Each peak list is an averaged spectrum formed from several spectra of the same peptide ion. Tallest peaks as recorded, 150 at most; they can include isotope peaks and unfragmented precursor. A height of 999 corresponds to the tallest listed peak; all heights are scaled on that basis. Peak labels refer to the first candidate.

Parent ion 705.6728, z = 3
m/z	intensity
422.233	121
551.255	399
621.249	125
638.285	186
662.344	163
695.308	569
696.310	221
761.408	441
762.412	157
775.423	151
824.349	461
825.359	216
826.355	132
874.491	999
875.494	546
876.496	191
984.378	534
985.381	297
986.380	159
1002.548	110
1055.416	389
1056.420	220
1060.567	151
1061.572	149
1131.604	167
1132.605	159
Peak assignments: 551.255 -> y4; 638.285 -> y5 +S; 695.308 -> y6 +G; 824.349 -> y7 +E; 984.378 -> y8 +C[Carbamidomethyl]; 1055.416 -> y9 +A; 621.249 -> y10^2 +W; 422.233 -> b4; 761.408 -> b7 +PIE; 874.491 -> b8 +I; 1060.567 -> b9 +W; 1131.604 -> b10 +A; 662.344 -> internal PPQPIE; 696.310 -> y6+i; 762.412 -> b7+i; 825.359 -> y7+i; 826.355 -> y7+2i; 875.494 -> b8+i; 876.496 -> b8+2i; 985.381 -> y8+i; 986.380 -> y8+2i; 1056.420 -> y9+i; 1061.572 -> b9+i; 1132.605 -> b10+i
Proposed peptide: VPPQPIEIWAC[Carbamidomethyl]EGSPFC[Carbamidomethyl]K (0.99)

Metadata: Species sampled: Zea mays. Precursor fragmentation: CID.